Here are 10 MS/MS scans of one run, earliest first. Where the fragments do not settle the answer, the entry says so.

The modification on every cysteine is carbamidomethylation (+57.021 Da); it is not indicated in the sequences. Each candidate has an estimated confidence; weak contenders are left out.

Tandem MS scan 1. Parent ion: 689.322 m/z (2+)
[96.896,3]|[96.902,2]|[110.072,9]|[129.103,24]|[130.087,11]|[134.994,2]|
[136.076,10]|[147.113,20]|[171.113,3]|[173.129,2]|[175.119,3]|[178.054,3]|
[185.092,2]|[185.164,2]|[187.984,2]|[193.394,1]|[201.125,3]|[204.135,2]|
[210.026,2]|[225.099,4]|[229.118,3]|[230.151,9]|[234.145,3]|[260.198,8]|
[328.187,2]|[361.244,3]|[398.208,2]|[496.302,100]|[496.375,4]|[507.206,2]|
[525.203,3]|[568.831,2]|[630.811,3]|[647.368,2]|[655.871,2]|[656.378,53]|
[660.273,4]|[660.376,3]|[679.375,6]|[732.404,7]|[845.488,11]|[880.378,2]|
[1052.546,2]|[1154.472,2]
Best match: not identified

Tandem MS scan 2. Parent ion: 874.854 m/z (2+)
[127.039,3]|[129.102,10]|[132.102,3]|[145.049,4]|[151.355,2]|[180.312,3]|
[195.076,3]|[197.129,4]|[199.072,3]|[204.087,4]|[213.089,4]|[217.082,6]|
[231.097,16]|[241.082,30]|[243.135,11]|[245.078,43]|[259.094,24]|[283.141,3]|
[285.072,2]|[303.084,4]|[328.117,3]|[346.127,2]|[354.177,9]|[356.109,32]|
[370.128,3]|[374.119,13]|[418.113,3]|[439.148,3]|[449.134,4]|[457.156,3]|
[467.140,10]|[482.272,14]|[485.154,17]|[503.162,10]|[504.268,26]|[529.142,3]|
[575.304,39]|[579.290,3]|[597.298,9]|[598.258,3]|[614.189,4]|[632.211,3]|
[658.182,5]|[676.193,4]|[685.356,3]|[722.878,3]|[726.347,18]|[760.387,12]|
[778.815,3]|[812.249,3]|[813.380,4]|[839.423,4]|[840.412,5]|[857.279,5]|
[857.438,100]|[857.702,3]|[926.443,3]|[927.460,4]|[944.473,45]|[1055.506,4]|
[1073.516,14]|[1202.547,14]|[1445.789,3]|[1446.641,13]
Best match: no confident match

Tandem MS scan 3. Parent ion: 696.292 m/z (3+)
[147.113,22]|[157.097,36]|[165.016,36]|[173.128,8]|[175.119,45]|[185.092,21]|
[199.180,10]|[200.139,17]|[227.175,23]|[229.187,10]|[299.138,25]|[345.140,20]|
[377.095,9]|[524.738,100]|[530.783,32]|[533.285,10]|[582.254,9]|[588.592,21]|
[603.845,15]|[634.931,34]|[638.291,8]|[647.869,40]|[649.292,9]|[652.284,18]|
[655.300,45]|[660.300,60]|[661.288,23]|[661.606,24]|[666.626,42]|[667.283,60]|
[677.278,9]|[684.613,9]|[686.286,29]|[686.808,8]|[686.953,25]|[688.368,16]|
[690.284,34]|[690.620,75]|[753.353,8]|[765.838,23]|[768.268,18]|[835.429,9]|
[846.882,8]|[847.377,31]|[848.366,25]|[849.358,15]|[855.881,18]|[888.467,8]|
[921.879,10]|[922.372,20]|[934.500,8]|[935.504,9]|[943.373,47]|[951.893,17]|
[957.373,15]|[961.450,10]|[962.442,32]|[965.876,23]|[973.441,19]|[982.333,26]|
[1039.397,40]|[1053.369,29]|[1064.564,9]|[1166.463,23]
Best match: no peptide assigned

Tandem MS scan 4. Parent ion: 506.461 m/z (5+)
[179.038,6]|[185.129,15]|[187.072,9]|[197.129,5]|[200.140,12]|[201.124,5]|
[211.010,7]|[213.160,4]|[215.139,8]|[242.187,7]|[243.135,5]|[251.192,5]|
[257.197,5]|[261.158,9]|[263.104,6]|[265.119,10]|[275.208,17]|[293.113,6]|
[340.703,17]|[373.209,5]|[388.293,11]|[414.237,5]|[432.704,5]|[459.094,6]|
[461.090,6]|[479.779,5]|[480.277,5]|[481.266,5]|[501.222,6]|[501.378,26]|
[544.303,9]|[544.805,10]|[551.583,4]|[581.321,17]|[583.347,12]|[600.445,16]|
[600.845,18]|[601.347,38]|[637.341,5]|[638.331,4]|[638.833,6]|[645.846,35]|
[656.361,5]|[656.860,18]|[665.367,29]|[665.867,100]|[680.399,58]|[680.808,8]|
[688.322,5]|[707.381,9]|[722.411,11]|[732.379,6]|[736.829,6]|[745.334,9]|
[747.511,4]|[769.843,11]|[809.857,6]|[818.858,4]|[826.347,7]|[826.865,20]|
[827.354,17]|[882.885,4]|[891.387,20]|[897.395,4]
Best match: unidentified

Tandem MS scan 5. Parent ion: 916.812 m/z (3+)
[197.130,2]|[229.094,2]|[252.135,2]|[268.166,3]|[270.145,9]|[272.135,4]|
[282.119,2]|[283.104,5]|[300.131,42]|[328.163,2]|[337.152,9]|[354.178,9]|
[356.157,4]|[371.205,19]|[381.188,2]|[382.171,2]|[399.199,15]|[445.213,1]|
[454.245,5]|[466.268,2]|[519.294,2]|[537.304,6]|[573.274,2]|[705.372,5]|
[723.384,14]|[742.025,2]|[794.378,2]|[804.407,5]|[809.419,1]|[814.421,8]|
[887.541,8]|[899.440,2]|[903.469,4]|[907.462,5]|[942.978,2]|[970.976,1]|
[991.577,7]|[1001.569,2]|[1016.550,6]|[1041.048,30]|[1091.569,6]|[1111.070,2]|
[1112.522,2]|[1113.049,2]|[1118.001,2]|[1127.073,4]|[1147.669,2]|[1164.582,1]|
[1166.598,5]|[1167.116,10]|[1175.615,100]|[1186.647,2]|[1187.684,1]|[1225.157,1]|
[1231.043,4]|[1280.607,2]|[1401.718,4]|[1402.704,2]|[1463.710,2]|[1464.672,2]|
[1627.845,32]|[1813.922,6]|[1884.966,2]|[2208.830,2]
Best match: no reliable match

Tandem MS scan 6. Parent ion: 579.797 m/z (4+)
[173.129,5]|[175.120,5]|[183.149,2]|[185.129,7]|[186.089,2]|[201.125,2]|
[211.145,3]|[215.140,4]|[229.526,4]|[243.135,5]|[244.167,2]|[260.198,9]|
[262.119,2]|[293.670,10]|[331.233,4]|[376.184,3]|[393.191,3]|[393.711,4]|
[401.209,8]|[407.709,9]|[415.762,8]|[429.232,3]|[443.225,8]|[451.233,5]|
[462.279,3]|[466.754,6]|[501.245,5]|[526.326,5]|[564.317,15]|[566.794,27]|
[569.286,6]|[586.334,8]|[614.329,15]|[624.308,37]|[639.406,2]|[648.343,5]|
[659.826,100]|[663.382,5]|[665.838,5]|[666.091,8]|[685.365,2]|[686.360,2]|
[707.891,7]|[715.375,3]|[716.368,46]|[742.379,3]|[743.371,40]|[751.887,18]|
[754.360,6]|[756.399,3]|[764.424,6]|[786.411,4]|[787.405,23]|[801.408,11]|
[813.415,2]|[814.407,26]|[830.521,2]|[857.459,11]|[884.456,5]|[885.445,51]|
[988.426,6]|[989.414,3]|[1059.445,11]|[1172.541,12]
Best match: not identified

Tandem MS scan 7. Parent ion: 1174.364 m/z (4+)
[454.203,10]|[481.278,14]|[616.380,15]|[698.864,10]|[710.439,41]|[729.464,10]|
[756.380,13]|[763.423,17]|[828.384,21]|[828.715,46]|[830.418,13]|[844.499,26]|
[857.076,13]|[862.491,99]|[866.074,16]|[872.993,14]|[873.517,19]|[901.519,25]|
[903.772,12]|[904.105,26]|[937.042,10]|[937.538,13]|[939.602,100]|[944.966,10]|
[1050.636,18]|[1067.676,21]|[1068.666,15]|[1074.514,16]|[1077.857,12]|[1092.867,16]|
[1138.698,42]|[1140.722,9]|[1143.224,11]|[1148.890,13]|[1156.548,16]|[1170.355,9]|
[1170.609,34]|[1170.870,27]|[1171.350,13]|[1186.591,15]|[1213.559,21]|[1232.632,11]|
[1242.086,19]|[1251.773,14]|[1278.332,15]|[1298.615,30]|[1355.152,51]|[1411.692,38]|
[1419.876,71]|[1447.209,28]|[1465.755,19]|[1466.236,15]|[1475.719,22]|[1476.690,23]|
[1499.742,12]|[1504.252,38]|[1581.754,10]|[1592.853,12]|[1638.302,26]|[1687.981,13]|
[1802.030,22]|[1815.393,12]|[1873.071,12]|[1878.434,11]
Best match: none found

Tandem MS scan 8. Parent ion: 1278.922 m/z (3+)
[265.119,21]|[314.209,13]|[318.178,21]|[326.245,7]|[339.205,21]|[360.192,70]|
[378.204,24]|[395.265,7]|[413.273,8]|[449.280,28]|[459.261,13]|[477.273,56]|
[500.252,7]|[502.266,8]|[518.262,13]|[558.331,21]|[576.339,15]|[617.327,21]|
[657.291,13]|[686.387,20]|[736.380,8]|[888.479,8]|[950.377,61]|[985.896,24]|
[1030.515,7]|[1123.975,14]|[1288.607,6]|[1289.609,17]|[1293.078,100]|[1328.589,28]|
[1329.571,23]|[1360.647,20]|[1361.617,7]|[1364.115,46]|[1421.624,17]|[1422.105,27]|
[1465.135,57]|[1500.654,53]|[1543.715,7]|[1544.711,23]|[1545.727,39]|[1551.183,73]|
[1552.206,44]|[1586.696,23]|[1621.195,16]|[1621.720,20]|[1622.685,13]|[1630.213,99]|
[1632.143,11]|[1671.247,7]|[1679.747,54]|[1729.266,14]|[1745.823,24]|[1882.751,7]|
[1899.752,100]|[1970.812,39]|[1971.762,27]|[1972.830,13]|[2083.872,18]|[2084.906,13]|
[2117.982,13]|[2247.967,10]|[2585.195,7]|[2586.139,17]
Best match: no peptide assigned

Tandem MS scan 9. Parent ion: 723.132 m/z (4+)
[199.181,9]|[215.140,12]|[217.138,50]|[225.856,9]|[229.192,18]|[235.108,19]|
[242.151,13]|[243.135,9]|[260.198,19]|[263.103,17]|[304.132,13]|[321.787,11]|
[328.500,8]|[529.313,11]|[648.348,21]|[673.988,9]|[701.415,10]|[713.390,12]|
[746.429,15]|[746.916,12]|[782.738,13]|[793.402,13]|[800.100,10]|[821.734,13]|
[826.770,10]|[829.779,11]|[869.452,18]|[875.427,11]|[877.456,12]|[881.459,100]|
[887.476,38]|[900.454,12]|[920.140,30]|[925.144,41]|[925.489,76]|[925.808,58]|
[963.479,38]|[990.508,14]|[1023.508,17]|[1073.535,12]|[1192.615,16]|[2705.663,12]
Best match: no peptide assigned

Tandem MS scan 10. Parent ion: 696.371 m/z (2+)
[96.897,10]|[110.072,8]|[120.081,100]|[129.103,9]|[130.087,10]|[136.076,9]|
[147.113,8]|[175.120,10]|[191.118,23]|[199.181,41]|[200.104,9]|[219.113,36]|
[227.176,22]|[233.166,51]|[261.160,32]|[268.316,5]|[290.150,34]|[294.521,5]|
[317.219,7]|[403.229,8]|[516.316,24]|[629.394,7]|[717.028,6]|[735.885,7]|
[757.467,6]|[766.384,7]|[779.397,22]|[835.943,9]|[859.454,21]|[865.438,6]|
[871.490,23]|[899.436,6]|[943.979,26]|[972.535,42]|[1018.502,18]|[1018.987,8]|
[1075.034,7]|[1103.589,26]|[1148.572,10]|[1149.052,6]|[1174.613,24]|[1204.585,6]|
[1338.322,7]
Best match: no reliable match

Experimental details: Organism(s): Mus musculus. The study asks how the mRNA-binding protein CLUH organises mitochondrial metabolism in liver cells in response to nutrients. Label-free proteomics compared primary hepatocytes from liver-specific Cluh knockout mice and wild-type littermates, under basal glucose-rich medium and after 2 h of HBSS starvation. Proteins extracted in 4% SDS, acetone precipitated, reduced/alkylated, LysC/trypsin digested, SDB-RPS StageTip desalted; Easy nLC 1000 with 50 cm C18 column, 240 min gradient, Q Exactive Plus DDA top10 HCD; MaxQuant LFQ. For digestion, trypsin was used. Fragment ions were generated by HCD.